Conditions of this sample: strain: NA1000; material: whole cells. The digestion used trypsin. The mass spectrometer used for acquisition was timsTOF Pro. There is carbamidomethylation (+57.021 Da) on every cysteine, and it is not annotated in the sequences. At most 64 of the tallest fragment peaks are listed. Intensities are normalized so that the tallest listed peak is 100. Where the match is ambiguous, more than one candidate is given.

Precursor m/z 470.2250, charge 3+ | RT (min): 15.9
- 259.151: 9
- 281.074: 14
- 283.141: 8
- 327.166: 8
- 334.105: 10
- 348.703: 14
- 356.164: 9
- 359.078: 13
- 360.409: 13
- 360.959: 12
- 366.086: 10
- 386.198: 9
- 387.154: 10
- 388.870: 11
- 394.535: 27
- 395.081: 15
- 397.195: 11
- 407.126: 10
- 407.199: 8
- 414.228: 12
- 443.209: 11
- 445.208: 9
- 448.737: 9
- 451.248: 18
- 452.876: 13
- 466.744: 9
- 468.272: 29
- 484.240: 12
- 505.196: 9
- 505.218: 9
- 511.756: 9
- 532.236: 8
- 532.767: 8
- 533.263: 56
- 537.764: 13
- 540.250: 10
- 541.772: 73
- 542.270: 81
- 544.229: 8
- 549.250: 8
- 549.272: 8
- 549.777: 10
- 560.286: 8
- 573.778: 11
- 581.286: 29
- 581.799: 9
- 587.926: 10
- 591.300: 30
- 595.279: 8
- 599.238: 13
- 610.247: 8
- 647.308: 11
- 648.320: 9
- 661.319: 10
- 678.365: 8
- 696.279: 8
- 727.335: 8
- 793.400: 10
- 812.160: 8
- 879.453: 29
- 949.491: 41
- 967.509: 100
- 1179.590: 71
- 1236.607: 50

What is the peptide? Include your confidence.
DGGPDAAEIDHRR
Confidence: high, 99%

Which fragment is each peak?
967.509: y8, 542.270: y9++ iso1, 541.772: y9++, 1179.590: y10, 533.263: y9-NH3++, 1236.607: y11, 949.491: y8-H2O, 581.286: y10-H2O++, 879.453: y7-NH3, 468.272: y3, 451.248: y3-NH3, 348.703: y5++, 647.308: y12++, 387.154: int. DAAE, 448.737: y7++, 532.767: y9-H2O++

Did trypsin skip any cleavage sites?
Missed cleavages: 1; C-terminal to R12.

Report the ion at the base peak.
Ion: y8. m/z: 967.509. Corresponds to the last 8 residues (AAEIDHRR), charge 1+.